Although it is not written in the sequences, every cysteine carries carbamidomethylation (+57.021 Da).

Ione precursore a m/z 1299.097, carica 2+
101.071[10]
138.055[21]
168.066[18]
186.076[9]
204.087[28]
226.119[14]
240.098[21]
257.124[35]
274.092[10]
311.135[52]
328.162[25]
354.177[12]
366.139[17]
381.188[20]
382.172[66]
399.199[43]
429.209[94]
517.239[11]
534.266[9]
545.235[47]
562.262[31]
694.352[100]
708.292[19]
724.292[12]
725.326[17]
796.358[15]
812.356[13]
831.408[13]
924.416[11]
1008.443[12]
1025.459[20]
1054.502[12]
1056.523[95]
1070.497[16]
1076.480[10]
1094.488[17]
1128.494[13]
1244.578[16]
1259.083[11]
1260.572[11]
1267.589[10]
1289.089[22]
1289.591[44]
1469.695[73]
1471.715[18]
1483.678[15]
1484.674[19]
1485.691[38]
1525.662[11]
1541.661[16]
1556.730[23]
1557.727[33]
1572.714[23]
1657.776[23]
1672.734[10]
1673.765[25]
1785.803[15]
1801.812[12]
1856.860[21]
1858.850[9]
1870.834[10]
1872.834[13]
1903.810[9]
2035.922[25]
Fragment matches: 429.209 -> y(4); 694.352 -> y(7); 831.408 -> y(8); 1056.523 -> y(10); 1260.572 -> y(12); 1485.691 -> y(14); 1572.714 -> y(15); 1673.765 -> y(16); 1801.812 -> y(17); 1872.834 -> y(18); 2035.922 -> y(19); 257.124 -> b(2); 328.162 -> b(3); 399.199 -> b(4); 562.262 -> b(5); 725.326 -> b(6); 796.358 -> b(7); 924.416 -> b(8); 1025.459 -> b(9); 1541.661 -> b(14); 1903.810 -> b(17); 240.098 -> b(2)-NH3; 311.135 -> b(3)-NH3; 381.188 -> b(4)-H2O; 382.172 -> b(4)-NH3; 545.235 -> b(5)-NH3; 708.292 -> b(6)-NH3; 1008.443 -> b(9)-NH3; 1094.488 -> b(10)-H2O; 1076.480 -> b(20)-NH3^2; 101.071 -> a(1); 534.266 -> a(5); 226.119 -> internal PQ; 354.177 -> internal APQG
Hits:
- QQAAYYAQTSPQGM(+15.99)PQHPPAPQGQ, 0.99
PTMs: oxidation on M14
Bond coverage: 14 of 23
Protein match: Far upstream element-binding protein 1 (FUBP1, Q96AE4)
Observed mass: 2596.179 Da
Order not shown by the fragments: P11-Q12, G13-M14, P15-Q16, P18-A20, P21-Q24

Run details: The sample is from Homo sapiens. The sample: material: cells; strain: 143B.TK- and its rho0 derivative (mixed); method: SILAC labelling, Q Exactive; silac mix: rho0 cells versus parental 143B.TK- cells. Fragmentation method: HCD.